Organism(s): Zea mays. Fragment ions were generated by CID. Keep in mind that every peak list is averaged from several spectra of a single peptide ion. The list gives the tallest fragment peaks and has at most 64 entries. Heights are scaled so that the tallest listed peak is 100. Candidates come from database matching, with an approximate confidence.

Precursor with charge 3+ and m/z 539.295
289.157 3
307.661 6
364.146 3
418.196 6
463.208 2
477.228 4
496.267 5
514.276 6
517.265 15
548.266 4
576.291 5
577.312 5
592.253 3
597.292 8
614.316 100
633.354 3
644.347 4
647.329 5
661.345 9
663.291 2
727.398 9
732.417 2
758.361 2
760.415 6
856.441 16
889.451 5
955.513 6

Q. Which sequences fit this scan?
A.
1. AILSEFVEIPVENR 99%

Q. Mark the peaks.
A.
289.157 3 y2
307.661 6 y5^2+
364.146 3 int(SEF)
418.196 6 y3
463.208 2 int(SEFV)
477.228 4 int(LSEF)
496.267 5 b5-H2O
514.276 6 b5
517.265 15 y4
548.266 4 ?
576.291 5 ?
577.312 5 ?
592.253 3 ?
597.292 8 y5-NH3
614.316 100 y5
633.354 3 a6
644.347 4 ?
647.329 5 ?
661.345 9 b6
663.291 2 ?
727.398 9 y6
732.417 2 a7
758.361 2 ?
760.415 6 b7
856.441 16 y7
889.451 5 b8
955.513 6 y8

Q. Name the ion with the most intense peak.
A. For m/z 614.316, the assignment is y5: the last 5 residues (PVENR), charge 1+.

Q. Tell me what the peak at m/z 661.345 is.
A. Peak m/z 661.345 -> b6: the first 6 residues (AILSEF), charge 1+.

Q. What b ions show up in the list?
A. b5, b6, b7 and b8.